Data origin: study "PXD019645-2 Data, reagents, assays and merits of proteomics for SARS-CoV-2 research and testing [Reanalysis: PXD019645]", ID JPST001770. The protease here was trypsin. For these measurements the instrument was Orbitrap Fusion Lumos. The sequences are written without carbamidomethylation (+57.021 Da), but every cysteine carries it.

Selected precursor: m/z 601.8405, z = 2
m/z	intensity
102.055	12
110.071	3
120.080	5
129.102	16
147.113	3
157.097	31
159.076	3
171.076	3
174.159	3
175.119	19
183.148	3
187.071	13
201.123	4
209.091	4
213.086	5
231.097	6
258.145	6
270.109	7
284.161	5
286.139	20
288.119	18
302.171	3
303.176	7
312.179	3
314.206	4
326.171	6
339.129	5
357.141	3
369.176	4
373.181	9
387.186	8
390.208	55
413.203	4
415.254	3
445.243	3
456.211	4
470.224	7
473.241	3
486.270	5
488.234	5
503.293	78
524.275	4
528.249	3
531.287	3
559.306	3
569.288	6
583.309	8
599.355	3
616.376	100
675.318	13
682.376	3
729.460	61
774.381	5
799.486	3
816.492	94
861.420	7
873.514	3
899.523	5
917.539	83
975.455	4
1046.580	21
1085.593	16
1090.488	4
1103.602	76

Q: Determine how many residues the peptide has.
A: Number of residues: 11.

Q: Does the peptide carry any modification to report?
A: No modification to report.

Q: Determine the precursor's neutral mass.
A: The neutral mass is 1201.666 Da, from (m/z − 1.00728) × 2.

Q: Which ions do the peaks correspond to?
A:
y5: 616.376
y7: 816.492
y8: 917.539
y4: 503.293
y10: 1103.602
y6: 729.460
y3: 390.208
b2: 157.097
y9: 1046.580
b3: 286.139
y1: 175.119
internal-GET: 288.119
a2: 129.102
y10-H2O: 1085.593
internal-GE: 187.071
Imm-E: 102.055
y3-NH3: 373.181
b4: 387.186
internal-GET-H2O: 270.109
y2: 303.176
internal-ET: 231.097
b6-H2O: 569.288
a3: 258.145
y8-H2O: 899.523
internal-ET-H2O: 213.086
internal-TSL-H2O: 284.161
y4-NH3: 486.270
internal-SL: 201.123
b5-H2O: 456.211
internal-SLL: 314.206
b4-H2O: 369.176
internal-TSLL: 415.254
b7-H2O: 682.376
y5-NH3: 599.355
internal-GE-CO: 159.076
internal-TSL: 302.171

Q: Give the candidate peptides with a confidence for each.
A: VGETSLLLSQR
Confidence in the match: 99%
Also possible: n/a

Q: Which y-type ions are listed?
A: y1, y2, y3, y4, y5, y6, y7, y8, y9 and y10.

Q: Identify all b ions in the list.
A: b2, b3 and b4.

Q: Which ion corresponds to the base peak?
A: m/z 616.376: y5, the last 5 residues (LLSQR), charge 1+.